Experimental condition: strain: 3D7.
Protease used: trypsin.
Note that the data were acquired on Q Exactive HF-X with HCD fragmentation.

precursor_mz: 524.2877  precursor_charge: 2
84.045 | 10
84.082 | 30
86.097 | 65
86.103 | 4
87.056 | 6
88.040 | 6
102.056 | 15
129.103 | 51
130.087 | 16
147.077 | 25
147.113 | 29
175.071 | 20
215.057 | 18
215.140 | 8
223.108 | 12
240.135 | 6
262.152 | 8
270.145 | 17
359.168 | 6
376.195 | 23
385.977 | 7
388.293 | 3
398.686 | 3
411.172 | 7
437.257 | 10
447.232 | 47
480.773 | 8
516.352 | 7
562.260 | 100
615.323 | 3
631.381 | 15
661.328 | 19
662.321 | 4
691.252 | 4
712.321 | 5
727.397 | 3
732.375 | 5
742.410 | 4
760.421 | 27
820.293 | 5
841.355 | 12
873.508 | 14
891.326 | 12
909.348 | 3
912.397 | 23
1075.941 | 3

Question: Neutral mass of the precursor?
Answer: The neutral mass is 1046.561 Da, from (m/z − 1.00728) × 2.

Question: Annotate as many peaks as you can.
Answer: 147.11 y1 | 388.29 y3 | 516.35 y4 | 631.38 y5 | 760.42 y6 | 873.51 y7 | 437.26 y7++ | 480.77 y8++ | 175.07 b2 | 129.10 y1-H2O | 130.09 y1-NH3 | 742.41 y6-H2O | 270.15 b3-H2O | 147.08 a2 | 84.05 imm E-H2O | 84.08 imm K-NH3 | 86.10 imm L/I | 88.04 imm D | 102.06 imm E

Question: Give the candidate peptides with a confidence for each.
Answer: SSLEDQKIK [very high]

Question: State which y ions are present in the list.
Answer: y1, y3, y4, y5, y6, y7 and y8.

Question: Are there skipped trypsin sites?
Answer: 1; cleavage was missed after K7.

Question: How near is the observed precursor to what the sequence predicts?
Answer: +0.1 ppm, based on a calculated m/z of 524.2877.

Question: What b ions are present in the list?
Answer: b2.